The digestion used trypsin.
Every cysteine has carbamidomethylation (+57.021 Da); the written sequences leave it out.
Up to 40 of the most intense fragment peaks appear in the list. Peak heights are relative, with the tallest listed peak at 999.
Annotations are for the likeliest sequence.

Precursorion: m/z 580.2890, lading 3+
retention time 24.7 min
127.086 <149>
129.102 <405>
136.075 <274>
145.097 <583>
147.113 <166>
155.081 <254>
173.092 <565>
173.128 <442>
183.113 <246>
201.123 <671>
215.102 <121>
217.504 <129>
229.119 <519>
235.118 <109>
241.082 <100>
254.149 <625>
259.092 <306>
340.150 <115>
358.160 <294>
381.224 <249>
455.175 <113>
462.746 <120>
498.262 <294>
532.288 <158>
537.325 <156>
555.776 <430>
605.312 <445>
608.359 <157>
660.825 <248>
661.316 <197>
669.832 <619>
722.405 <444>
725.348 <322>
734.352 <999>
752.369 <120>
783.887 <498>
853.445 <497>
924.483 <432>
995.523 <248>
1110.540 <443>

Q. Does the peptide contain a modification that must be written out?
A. Negative.

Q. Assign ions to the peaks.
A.
  147.113 y1
  381.224 y3
  537.325 y4
  608.359 y5
  722.405 y6
  853.445 y7
  924.483 y8
  462.746 y8^2
  995.523 y9
  498.262 y9^2
  1110.540 y10
  555.776 y10^2
  605.312 y11^2
  669.832 y12^2
  734.352 y13^2
  783.887 y14^2
  173.092 b2
  129.102 y1-H2O
  660.825 y12-H2O^2
  661.316 y12-NH3^2
  725.348 y13-H2O^2
  155.081 b2-H2O
  254.149 b3-H2O
  145.097 a2
  173.128 int(TV-CO)
  183.113 int(TV-H2O)
  201.123 int(TV)
  215.102 int(VD)
  229.119 int(VE)
  235.118 int(PH)
  241.082 int(EE-H2O)
  259.092 int(EE)
  340.150 int(VEE-H2O)
  358.160 int(VEE)

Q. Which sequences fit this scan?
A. ATVEEVDAAMNARPHK
Conf.: confident, 99%

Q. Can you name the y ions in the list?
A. y1, y3, y4, y5, y6, y7, y8, y9, y10, y11, y12, y13 and y14.